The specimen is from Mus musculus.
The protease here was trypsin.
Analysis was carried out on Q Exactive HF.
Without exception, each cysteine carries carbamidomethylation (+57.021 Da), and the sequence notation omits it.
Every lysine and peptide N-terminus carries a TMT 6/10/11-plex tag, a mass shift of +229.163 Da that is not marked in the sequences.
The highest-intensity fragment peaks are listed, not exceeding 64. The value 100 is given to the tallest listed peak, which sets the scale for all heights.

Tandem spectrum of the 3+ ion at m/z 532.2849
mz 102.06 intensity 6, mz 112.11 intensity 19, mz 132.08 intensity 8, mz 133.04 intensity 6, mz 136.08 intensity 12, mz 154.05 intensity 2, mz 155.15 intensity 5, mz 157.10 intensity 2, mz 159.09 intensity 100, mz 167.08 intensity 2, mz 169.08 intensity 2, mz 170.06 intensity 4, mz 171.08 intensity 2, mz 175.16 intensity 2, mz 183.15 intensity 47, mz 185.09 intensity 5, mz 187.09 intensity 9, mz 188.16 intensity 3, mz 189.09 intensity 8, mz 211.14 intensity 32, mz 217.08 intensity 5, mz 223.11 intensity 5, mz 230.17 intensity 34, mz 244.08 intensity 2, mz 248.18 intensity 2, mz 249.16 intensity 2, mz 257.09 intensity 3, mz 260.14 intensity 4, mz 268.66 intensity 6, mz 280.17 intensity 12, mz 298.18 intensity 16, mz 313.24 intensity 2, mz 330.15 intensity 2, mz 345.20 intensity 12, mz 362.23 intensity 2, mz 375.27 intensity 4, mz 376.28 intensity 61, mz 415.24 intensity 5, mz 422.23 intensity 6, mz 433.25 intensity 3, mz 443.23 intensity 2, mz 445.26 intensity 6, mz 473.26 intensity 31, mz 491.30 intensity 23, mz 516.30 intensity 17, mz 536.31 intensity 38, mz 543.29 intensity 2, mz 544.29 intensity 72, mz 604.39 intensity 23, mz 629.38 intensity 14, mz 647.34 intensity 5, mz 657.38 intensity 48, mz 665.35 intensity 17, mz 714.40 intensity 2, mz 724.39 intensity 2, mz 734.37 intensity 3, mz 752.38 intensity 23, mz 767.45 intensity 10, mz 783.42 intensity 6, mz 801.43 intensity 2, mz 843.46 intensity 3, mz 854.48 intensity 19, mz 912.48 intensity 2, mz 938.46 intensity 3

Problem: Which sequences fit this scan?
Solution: DQALWSECK
Match confidence: 99%

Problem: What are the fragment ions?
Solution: 376.28 y1+, 536.31 y2+, 268.66 y2++, 665.35 y3+, 752.38 y4+, 938.46 y5+, 345.20 b1+, 473.26 b2+, 544.29 b3+, 657.38 b4+, 843.46 b5+, 260.14 y2-NH3++, 647.34 y3-H2O+, 734.37 y4-H2O+, 912.48 b6-H2O+, 445.26 a2+, 516.30 a3+, 629.38 a4+, 189.09 int. SE-CO, 217.08 int. SE, 102.06 imm(E), 133.04 imm(C(cam)), 159.09 imm(W), 230.17 tag ion

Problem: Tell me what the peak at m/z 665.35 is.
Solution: The ion y3+ accounts for m/z 665.35: the last 3 residues (ECK), charge 1+.

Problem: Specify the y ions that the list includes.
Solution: y1, y2, y3, y4 and y5.